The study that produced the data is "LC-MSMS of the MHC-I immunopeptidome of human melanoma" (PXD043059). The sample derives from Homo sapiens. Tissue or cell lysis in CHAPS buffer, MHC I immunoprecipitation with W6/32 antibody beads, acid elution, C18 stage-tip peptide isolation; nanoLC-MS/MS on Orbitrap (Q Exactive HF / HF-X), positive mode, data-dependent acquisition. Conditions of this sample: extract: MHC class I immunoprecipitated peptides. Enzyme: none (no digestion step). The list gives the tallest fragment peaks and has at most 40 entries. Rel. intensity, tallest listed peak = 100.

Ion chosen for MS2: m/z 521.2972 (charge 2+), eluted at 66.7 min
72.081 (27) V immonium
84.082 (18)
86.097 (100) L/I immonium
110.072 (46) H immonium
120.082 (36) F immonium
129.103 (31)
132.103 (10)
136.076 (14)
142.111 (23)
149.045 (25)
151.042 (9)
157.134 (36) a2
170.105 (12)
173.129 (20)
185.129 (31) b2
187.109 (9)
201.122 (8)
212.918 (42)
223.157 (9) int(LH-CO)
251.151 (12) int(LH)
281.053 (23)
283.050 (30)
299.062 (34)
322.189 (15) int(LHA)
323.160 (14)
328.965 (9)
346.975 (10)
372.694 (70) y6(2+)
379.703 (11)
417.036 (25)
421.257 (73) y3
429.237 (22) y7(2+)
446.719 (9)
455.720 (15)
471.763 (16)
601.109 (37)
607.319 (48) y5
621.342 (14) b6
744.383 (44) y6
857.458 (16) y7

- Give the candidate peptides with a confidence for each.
  ALLHADFRV [0.99]

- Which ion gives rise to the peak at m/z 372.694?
  That's y6(2+) at m/z 372.694, in other words the last 6 residues (HADFRV), charge 2+.

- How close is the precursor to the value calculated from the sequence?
  Expected m/z 521.2956; deviation +3.0 ppm.

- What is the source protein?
  tRNA (guanine(26)-N(2))-dimethyltransferase (TRMT1, Q9NXH9), residues 468 to 476.

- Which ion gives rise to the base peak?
  Assignment for m/z 86.097: L/I immonium, i.e. the immonium ion of leucine or isoleucine.